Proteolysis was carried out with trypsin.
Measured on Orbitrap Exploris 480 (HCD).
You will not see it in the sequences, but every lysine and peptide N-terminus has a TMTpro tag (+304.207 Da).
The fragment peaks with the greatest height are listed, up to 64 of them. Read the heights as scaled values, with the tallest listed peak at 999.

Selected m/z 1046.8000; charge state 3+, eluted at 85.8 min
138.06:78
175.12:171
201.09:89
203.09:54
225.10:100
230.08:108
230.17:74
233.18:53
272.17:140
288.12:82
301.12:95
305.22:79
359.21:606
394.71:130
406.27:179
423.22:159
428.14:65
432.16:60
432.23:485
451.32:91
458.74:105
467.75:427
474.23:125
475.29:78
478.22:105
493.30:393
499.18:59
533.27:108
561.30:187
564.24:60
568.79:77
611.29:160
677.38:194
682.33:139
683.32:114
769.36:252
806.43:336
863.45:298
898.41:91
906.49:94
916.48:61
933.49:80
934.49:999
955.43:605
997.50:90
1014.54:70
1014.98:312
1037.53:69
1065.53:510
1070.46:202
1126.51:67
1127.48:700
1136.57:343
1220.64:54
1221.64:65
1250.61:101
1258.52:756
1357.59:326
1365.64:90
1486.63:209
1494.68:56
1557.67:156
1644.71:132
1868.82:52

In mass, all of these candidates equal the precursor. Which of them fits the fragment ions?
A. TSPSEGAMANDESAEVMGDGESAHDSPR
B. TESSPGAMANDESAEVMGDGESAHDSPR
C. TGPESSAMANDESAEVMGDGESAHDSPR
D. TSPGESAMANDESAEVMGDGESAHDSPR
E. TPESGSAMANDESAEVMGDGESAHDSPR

Choose A, TSPSEGAMANDESAEVMGDGESAHDSPR. Matched b and y ions stand at 29 for A, 27 for B, 26 for C, 27 for D and 26 for E.

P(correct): 99%
Interpreted peaks:
b7: 934.49
y12: 1258.52
y11: 1127.48
y3: 359.21
y9: 955.43
b8: 1065.53
b2: 493.30
b9: 1136.57
b5: 806.43
y13: 1357.59
b6: 863.45
y7: 769.36
y14: 1486.63
y10: 1070.46
b4: 677.38
b1: 406.27
y1: 175.12
y5: 611.29
y15: 1557.67
y2: 272.17
y6: 682.33
y16: 1644.71
y4: 474.23
int ND: 230.08
y9²⁺: 478.22
b10: 1250.61
int AND: 301.12
a7: 906.49
y8: 898.41
b11: 1365.64
int AE: 201.09
int ESA: 288.12
cleaved tag: 305.22
b2-H2O: 475.29
a8: 1037.53
b7-H2O: 916.48
int MAND: 432.16
y11²⁺: 564.24
b12: 1494.68
int AM: 203.09